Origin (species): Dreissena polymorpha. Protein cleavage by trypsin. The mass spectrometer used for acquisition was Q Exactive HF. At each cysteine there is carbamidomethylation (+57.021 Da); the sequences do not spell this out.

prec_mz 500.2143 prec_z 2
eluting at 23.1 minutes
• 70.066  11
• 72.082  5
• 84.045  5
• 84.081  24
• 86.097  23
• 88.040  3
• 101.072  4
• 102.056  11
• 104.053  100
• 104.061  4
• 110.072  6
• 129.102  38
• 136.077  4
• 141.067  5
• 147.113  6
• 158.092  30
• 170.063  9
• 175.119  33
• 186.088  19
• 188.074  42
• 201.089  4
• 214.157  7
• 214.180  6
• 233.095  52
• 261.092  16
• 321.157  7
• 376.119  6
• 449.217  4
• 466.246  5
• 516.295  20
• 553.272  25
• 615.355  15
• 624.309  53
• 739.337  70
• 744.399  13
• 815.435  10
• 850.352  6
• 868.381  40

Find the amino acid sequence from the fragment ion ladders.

The uncharged mass of the precursor at m/z 500.2143 (2+) is 998.414 Da.

Here is the y series, read from the C-terminus and starting from water plus a proton (19.018):
y1 175.119: +156.101 = R
y3 466.246: +291.127 = a gap (could be Q + Y, in either order)
y4 553.272: +87.026 = S
y5 624.309: +71.037 = A
y6 739.337: +115.028 = D
y7 868.381: +129.044 = E
Beyond the last y ion, up to the whole peptide (MH+): 131.04 = M

Here is the b series, read from the N-terminus and starting from a proton (1.007):
b2 261.092: +260.085 = a gap (could be E + M, in either order)
b3 376.119: +115.027 = D

Result: MEDAS[291.127 Da]R, incomplete where a mass is shown.

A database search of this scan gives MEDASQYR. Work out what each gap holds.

- QY: calculated 291.122, observed 291.127
The whole peptide comes to 998.413 Da, against 998.414 measured.

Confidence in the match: 99%
Matched peaks:
mz,ion
84.05,E-H2O immonium
88.04,D immonium
101.07,Q immonium
102.06,E immonium
104.05,M immonium
136.08,Y immonium
158.09,y1-NH3
175.12,y1
233.10,a2
261.09,b2
321.16,y2-NH3
376.12,b3
449.22,y3-NH3
466.25,y3
553.27,y4
624.31,y5
739.34,y6
868.38,y7